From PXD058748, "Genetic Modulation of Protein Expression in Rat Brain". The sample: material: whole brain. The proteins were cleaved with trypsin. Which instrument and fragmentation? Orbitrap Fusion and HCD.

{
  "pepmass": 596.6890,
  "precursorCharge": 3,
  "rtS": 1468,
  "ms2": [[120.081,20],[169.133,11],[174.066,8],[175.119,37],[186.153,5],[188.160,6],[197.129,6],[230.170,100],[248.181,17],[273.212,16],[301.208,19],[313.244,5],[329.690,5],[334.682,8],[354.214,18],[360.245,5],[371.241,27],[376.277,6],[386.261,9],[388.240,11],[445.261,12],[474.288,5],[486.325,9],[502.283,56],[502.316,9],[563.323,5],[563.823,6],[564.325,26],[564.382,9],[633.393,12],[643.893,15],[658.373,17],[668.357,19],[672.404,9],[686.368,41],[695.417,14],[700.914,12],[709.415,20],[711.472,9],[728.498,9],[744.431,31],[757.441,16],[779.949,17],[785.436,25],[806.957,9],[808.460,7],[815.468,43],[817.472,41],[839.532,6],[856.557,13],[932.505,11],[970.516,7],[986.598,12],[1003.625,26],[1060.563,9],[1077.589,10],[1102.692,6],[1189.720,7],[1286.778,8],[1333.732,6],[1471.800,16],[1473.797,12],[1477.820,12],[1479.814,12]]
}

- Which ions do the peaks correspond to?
  y1 = 175.12; y3 = 371.24; y4 = 728.50; y5 = 856.56; y6 = 1003.63; y6++ = 502.32; y7 = 1102.69; y8 = 1189.72; y9 = 1286.78; y9++ = 643.89; y10++ = 672.40; y11++ = 700.91; y12++ = 744.43; b1 = 301.21; b2 = 388.24; b3 = 445.26; b4 = 502.28; b6 = 686.37; b7 = 785.44; b8 = 932.51; b9 = 1060.56; b10++ = 709.42; y3-NH3 = 354.21; y4-NH3 = 711.47; y5-NH3 = 839.53; y6-NH3 = 986.60; b6-H2O = 668.36; a1 = 273.21; a2 = 360.25; a4 = 474.29; a6 = 658.37; a7 = 757.44; int PV-CO = 169.13; int PV = 197.13; int QK(+229.16) = 486.33; int FQK(+229.16) = 633.39; imm(F) = 120.08; tag ion = 230.17

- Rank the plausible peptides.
  - (+229.16)-ASGGPSVFQK(+229.16)PVR, very high

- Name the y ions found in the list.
  y1, y3, y4, y5, y6, y7, y8, y9, y10, y11 and y12.

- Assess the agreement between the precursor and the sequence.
  The calculated value is m/z 596.6893, and the resulting error is -0.4 ppm.

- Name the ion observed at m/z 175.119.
  The ion at m/z 175.119 is y1, corresponding to the last residue (R), charge 1+.